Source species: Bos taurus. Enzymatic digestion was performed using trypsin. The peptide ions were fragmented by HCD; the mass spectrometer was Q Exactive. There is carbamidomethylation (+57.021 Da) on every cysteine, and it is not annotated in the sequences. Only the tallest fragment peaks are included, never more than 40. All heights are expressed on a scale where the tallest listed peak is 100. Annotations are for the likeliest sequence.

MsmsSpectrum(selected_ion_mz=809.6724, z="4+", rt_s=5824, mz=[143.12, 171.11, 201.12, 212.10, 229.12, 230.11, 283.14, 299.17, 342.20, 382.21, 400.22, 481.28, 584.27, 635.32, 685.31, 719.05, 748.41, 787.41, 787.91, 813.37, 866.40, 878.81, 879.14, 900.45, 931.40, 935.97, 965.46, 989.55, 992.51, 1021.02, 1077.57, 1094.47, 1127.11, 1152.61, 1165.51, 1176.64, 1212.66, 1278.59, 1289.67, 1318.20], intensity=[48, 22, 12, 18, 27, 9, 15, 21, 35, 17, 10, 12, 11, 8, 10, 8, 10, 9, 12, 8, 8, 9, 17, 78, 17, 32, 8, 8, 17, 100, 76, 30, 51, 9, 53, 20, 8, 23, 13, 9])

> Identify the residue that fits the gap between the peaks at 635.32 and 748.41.
Observed difference: 113.09. Matching residue: leucine or isoleucine (L/I). Residue mass: 113.08.

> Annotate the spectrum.
635.32 -> y5; 748.41 -> y6 +L; 989.55 -> y8 +QI; 1152.61 -> y9 +Y; 1289.67 -> y10 +H; 787.41 -> y12^2 +HF; 935.97 -> y15^2 +APE; 992.51 -> y16^2 +L; 1021.02 -> y17^2 +G; 1077.57 -> y18^2 +I; 1127.11 -> y19^2 +V; 1176.64 -> y20^2 +V; 878.81 -> y23^3 +PNA; 171.11 -> b2 +GI; 299.17 -> b3 +Q; 400.22 -> b4 +T; 813.37 -> b8; 382.21 -> b4-H2O; 584.27 -> b6-H2O; 866.40 -> b9-H2O; 965.46 -> b10-H2O; 143.12 -> a2; 212.10 -> int(PN); 230.11 -> int(QT); 283.14 -> int(PNA); 481.28 -> int(PNAVV); 787.91 -> y12^2 13C; 879.14 -> y23^3 13C

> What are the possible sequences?
GIQTSDPNAVVIGLAPEHFHYQILNQAFR (confidence 0.99)
Another precursor seems to contribute: DLLIAYYDVDYEK [z=2] - 229.12 -> b2; 342.20 -> b3; 931.40 -> y7; 1094.47 -> y8; 1165.51 -> y9; 1278.59 -> y10